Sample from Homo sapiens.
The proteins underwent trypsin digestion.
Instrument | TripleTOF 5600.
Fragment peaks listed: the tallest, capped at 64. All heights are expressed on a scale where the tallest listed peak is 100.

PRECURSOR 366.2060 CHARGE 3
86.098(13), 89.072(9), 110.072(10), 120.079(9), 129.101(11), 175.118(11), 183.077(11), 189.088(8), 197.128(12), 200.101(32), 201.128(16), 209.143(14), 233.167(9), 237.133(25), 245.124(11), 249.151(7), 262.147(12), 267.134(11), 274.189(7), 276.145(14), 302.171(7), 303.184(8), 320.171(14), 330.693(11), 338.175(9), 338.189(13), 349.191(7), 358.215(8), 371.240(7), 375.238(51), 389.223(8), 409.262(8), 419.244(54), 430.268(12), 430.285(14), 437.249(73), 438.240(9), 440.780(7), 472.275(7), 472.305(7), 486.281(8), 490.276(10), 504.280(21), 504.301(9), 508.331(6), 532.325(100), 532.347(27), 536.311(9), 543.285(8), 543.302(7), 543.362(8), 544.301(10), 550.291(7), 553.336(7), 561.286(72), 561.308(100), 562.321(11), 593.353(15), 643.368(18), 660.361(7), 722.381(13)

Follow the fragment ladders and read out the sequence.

Precursor (3+) at m/z 366.2060: neutral mass 1095.596 Da.

With water plus a proton (19.018) as the starting point, the y ladder from the C-terminus reads:
y1 175.118: +156.100 = R
y2 262.147: +87.029 = S
y3 375.238: +113.091 = L/I
y4 504.280: +129.042 = E
y5 561.308: +57.028 = G
y6 660.361: +99.053 = V
Remaining mass between the last y ion and MH+: 436.24 = unidentified residues

b ladder, starting at 1.007 for a proton, read from the N-terminus:
b2 237.133: +236.126 = a gap consistent with H + V
b4 437.249: +200.116 = a gap consistent with L/I + S, or T + V
b5 536.311: +99.062 = V
b? 722.381: +186.070 = a gap consistent with W, or A + D, or E + G
Last b ion to MH+ minus water: 356.21 = unidentified residues

Sequence with mass gaps: {236.126}{200.116}VGELSR. Read L as L or I.

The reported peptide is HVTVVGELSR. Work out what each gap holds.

HV weighs 236.127, for the gap of 236.126.
TV weighs 200.116, for the gap of 200.116.
The peptide's calculated mass is 1095.604 Da.

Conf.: 99%
Peak labels:
  175.118 y1+
  262.147 y2+
  375.238 y3+
  504.280 y4+
  561.308 y5+
  660.361 y6+
  330.693 y6++
  237.133 b2+
  437.249 b4+
  536.311 b5+
  722.381 b7+
  245.124 y2-NH3+
  358.215 y3-NH3+
  543.285 y5-H2O+
  320.171 b3-H2O+
  419.244 b4-H2O+
  209.143 a2+
  86.098 L/I immonium
  110.072 H immonium